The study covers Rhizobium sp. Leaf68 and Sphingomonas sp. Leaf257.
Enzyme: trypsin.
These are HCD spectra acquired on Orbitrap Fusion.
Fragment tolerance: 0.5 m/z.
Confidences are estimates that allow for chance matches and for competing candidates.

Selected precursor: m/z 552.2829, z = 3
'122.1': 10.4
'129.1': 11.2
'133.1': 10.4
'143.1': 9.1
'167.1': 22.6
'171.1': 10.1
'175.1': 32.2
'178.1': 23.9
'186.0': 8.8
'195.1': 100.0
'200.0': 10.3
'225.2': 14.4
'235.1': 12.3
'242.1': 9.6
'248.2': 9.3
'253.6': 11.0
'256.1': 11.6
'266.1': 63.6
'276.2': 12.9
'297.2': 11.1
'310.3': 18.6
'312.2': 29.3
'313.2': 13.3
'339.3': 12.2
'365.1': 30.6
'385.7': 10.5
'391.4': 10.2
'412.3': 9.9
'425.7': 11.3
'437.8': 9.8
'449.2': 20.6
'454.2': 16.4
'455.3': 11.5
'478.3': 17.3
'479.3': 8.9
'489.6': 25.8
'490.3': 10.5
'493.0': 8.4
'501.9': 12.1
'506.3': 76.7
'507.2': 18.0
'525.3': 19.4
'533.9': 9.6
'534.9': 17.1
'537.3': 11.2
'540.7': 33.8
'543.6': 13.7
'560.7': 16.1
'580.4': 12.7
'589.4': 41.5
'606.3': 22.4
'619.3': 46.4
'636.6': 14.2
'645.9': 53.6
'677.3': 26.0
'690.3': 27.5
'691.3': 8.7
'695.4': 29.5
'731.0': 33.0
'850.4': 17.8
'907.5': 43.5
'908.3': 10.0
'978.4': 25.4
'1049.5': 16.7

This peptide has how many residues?
A total of 17 residues.

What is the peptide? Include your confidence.
GHAVLGAAAGC(+57.02)AIGHHR
Conf.: firm

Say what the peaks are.
b2 at 195.1; y4 at 506.3; b3 at 266.1; y13++ at 645.9; y5 at 619.3; y8 at 907.5; y12++ at 589.4; y15++ at 731.0; y1 at 175.1; b4 at 365.1; y14++ at 695.4; y2 at 312.2; y6 at 690.3; b8 at 677.3; y9 at 978.4; a2 at 167.1; b7 at 606.3; y3 at 449.2; y10++ at 525.3; y5++ at 310.3; y4 iso1 at 507.2; y7 at 850.4; b5 at 478.3; y10 at 1049.5; y8++ at 454.2; y11++ at 560.7; y3++ at 225.2; b8++ at 339.3; y7++ at 425.7; y4++ at 253.6; y8 iso1 at 908.3; y6 iso1 at 691.3